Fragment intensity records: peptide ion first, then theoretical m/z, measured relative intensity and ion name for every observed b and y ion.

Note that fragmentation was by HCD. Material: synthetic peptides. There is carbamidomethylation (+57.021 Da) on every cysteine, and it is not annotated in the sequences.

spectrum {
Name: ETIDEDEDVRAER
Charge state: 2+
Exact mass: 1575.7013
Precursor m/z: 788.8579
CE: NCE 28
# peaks
175.119: 33 = y1, 231.098: 9 = b2, 304.162: 4 = y2, 373.201: 6 = y6^2, 375.199: 10 = y3,
437.723: 54 = y7^2, 459.209: 4 = b4, 495.236: 18 = y8^2, 531.300: 2 = y4, 559.757: 100 = y9^2,
588.251: 2 = b5, 617.271: 10 = y10^2, 630.368: 40 = y5, 673.813: 14 = y11^2, 703.278: 6 = b6,
724.337: 31 = y12^2, 745.395: 7 = y6, 874.438: 10 = y7, 947.348: 8 = b8, 989.465: 3 = y8,
1118.507: 1 = y9, 1202.517: 4 = b10, 1233.534: 4 = y10, 1273.554: 2 = b11, 1402.597: 16 = b12
}

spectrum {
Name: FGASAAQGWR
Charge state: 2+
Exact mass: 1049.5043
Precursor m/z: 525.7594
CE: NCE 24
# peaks
175.119: 12 = y1, 205.097: 70 = b2, 276.134: 44 = b3, 344.680: 2 = y6^2, 361.198: 7 = y2,
363.166: 18 = b4, 388.196: 11 = y7^2, 418.220: 43 = y3, 423.714: 23 = y8^2, 434.203: 15 = b5,
452.225: 5 = y9^2, 505.241: 10 = b6, 546.278: 44 = y4, 617.315: 90 = y5, 633.299: 9 = b7,
688.353: 62 = y6, 690.321: 1 = b8, 775.385: 100 = y7, 846.422: 42 = y8, 876.400: 4 = b9,
903.443: 49 = y9
}

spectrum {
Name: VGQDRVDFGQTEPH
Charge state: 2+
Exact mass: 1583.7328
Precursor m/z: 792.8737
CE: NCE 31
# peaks
156.077: 32 = y1, 253.130: 100 = y2, 382.172: 3 = y3, 483.220: 4 = y4, 551.767: 2 = b10^2,
556.284: 1 = b5, 593.286: 9 = y10^2, 602.291: 2 = b11^2, 655.352: 2 = b6, 666.813: 1 = b12^2,
668.300: 3 = y6, 715.339: 3 = b13^2, 770.379: 16 = b7, 815.368: 5 = y7, 917.448: 5 = b8,
930.395: 1 = y8, 974.469: 3 = b9, 1102.528: 7 = b10, 1185.565: 2 = y10, 1203.575: 5 = b11,
1332.618: 68 = b12, 1429.671: 4 = b13
}

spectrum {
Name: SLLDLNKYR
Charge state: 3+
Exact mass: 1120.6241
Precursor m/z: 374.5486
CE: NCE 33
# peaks
175.119: 37 = y1, 201.123: 89 = b2, 233.642: 1 = y3^2, 290.664: 16 = y4^2, 314.207: 1 = b3,
338.182: 39 = y2, 347.206: 34 = y5^2, 404.719: 49 = y6^2, 461.261: 30 = y7^2, 466.277: 46 = y3,
517.803: 1 = y8^2, 580.320: 100 = y4, 693.404: 73 = y5, 808.431: 88 = y6, 921.515: 6 = y7
}

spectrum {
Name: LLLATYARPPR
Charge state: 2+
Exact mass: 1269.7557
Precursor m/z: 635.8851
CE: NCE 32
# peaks
175.119: 21 = y1, 227.175: 100 = b2, 272.172: 3 = y2, 340.259: 34 = b3, 369.224: 70 = y3,
380.217: 6 = y6^2, 411.297: 9 = b4, 430.741: 4 = y7^2, 466.259: 13 = y8^2, 512.344: 7 = b5,
522.801: 72 = y9^2, 525.326: 7 = y4, 579.343: 55 = y10^2, 596.363: 12 = y5, 759.426: 16 = y6,
860.474: 26 = y7, 902.546: 52 = b8, 931.511: 37 = y8, 1044.595: 27 = y9, 1096.651: 4 = b10
}

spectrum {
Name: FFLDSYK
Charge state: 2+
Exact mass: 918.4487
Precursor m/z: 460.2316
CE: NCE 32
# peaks
147.113: 19 = y1, 295.144: 19 = b2, 310.176: 22 = y2, 313.163: 1 = y5^2, 386.697: 1 = y6^2,
397.208: 43 = y3, 408.228: 1 = b3, 512.235: 33 = y4, 523.255: 1 = b4, 625.319: 100 = y5,
772.388: 48 = y6
}

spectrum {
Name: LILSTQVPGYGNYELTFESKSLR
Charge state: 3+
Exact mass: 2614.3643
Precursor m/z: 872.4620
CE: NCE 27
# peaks
175.119: 2 = y1, 227.175: 26 = b2, 288.203: 1 = y2, 340.259: 6 = b3, 375.235: 2 = y3,
427.292: 2 = b4, 484.264: 1 = y8^2, 590.362: 3 = y5, 656.398: 4 = b6, 755.466: 3 = b7,
772.391: 3 = y13^2, 853.923: 2 = y14^2, 882.434: 3 = y15^2, 930.960: 100 = y16^2, 967.521: 4 = y8,
980.494: 16 = y17^2, 1044.523: 4 = y18^2, 1095.047: 4 = y19^2, 1138.563: 8 = y20^2, 1195.105: 6 = y21^2,
1209.647: 3 = y10, 1243.668: 2 = b12, 1543.775: 2 = y13, 1860.913: 3 = y16
}

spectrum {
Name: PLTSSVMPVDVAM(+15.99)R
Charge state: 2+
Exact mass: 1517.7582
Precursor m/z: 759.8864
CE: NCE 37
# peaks
175.119: 33 = y1, 211.144: 100 = b2, 312.192: 46 = b3, 393.191: 3 = y3, 399.224: 12 = b4,
402.208: 9 = y7^2, 486.256: 11 = b5, 492.260: 26 = y4, 585.324: 4 = b6, 607.287: 3 = y5,
803.408: 45 = y7, 934.448: 22 = y8, 1033.517: 4 = y9, 1120.549: 7 = y10, 1207.581: 10 = y11,
1308.629: 12 = y12
}

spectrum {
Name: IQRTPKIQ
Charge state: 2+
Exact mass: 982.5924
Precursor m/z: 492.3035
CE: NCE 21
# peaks
147.076: 7 = y1, 242.150: 6 = b2, 260.160: 15 = y2, 362.727: 18 = b6^2, 419.269: 100 = b7^2,
435.761: 5 = y7^2, 499.299: 5 = b4, 724.446: 33 = b6, 742.457: 4 = y6, 837.531: 13 = b7
}

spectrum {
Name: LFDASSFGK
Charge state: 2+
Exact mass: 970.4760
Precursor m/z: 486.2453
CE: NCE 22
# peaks
147.113: 1 = y1, 204.134: 2 = y2, 261.160: 28 = b2, 351.203: 1 = y3, 356.169: 1 = y7^2,
376.187: 8 = b3, 429.703: 4 = y8^2, 438.235: 2 = y4, 447.224: 2 = b4, 525.267: 8 = y5,
534.256: 1 = b5, 596.304: 13 = y6, 621.288: 1 = b6, 711.331: 100 = y7, 858.399: 23 = y8
}

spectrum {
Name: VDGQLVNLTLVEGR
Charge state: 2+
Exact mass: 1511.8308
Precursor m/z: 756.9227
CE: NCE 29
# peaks
175.119: 4 = y1, 215.103: 17 = b2, 232.140: 18 = y2, 272.124: 5 = b3, 361.183: 20 = y3,
400.183: 22 = b4, 460.251: 18 = y4, 513.267: 23 = b5, 573.336: 17 = y5, 612.335: 8 = b6,
621.364: 1 = y11^2, 674.383: 45 = y6, 726.378: 3 = b7, 787.467: 23 = y7, 839.462: 3 = b8,
901.510: 100 = y8, 940.510: 1 = b9, 1000.579: 75 = y9, 1053.594: 1 = b10, 1113.663: 39 = y10,
1241.721: 2 = y11, 1281.705: 1 = b12, 1298.743: 5 = y12, 1413.770: 3 = y13
}